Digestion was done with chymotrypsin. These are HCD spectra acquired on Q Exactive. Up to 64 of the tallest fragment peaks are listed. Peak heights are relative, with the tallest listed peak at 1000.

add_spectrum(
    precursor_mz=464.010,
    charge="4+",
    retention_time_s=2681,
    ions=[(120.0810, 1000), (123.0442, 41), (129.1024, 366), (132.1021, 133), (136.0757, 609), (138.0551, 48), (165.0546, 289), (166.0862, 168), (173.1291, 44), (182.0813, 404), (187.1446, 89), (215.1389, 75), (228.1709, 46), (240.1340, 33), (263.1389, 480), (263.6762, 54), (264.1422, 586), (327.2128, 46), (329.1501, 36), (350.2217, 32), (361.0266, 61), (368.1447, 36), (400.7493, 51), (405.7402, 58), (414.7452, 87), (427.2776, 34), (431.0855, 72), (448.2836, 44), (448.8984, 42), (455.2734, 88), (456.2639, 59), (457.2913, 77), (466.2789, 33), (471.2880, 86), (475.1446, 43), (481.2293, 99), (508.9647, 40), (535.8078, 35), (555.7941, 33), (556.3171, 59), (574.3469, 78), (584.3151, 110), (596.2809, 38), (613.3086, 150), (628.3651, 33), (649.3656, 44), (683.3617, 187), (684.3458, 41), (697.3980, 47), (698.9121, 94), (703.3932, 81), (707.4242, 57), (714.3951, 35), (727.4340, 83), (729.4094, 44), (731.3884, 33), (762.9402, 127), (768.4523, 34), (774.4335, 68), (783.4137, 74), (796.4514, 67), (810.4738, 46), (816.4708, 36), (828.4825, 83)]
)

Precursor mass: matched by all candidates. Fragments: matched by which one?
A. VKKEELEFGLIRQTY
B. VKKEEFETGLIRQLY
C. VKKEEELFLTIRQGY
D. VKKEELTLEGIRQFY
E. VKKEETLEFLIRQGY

D = VKKEELTLEGIRQFY.

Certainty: 98%
Matched peaks:
- 120.0810: F immonium
- 136.0757: Y immonium
- 182.0813: y1
- 613.3086: y4
- 762.9402: b13++
- 698.9121: b12++
- 187.1446: int(LT-CO)
- 455.2734: int(GIRQ)
- 414.7452: b7++
- 471.2880: b8++
- 828.4825: b7
- 727.4340: b6
- 215.1389: int(LT)
- 783.4137: y6
- 405.7402: b7-H2O++
- 810.4738: b7-H2O
- 327.2128: int(GIR)
- 228.1709: b2
- 508.9647: b13+++
- 596.2809: y4-NH3
- 329.1501: y2
- 535.8078: b9++
- 466.2789: b12+++